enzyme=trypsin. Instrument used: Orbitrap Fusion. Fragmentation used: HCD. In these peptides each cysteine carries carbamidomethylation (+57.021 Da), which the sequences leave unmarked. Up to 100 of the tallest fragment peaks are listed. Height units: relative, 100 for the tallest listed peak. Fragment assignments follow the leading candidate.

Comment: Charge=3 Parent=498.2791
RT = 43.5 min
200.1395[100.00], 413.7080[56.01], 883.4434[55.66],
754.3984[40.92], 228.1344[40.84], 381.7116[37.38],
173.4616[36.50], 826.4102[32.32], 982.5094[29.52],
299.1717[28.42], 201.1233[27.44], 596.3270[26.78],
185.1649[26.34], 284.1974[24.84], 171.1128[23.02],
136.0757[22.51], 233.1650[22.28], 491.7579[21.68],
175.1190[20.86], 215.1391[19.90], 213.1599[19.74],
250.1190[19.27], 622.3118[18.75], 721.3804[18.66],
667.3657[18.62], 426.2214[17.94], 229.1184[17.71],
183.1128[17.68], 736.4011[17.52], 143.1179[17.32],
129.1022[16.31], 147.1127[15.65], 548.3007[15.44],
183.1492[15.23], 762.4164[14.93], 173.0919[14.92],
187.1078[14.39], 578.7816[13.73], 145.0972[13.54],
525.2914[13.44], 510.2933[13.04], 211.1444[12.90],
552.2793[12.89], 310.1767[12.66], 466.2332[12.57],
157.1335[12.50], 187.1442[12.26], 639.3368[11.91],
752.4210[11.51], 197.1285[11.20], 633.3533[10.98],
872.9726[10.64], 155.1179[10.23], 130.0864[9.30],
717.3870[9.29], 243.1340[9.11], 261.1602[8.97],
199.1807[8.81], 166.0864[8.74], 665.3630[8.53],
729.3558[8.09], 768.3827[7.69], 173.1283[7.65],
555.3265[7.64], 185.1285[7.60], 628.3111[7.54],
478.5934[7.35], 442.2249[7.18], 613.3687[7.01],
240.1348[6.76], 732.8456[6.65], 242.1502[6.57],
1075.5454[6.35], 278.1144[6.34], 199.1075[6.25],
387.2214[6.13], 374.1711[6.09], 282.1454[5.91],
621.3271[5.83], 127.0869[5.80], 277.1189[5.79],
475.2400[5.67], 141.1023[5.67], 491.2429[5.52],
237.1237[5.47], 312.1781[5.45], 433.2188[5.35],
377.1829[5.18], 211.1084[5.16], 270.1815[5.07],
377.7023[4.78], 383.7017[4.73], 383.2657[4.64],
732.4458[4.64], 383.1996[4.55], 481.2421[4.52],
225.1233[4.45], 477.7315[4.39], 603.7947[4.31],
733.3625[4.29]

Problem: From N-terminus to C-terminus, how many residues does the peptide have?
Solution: Residue count: 14.

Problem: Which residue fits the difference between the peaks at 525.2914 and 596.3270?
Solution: The spacing comes out at 71.0356. That corresponds to alanine (A), residue mass 71.0371.

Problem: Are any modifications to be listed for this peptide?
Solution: No, none to report.

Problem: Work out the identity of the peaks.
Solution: [(175.1190, "y1"), (312.1781, "y2"), (426.2214, "y3"), (525.2914, "y4"), (596.3270, "y5"), (667.3657, "y6"), (754.3984, "y7"), (377.7023, "y7(2+)"), (883.4434, "y8"), (442.2249, "y8(2+)"), (982.5094, "y9"), (491.7579, "y9(2+)"), (548.3007, "y10(2+)"), (633.3533, "y12(2+)"), (228.1344, "b2"), (299.1717, "b3"), (433.2188, "y8-H2O(2+)"), (211.1084, "b2-NH3"), (282.1454, "b3-NH3"), (200.1395, "a2"), (242.1502, "AAV internal"), (284.1974, "LAV internal"), (383.2657, "AVIV internal")]

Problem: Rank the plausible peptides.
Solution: NLAVIVESAAVNHR (prob. 99%)

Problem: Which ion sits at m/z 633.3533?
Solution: Assignment for m/z 633.3533: y12(2+), i.e. the last 12 residues (AVIVESAAVNHR), charge 2+.

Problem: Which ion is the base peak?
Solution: Ion: a2. m/z: 200.1395. Corresponds to the first 2 residues (NL), charge 1+, minus CO.

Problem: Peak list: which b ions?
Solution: b2 and b3.

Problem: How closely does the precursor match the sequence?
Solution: Since the calculated m/z is 498.2792, the error works out to -0.2 ppm.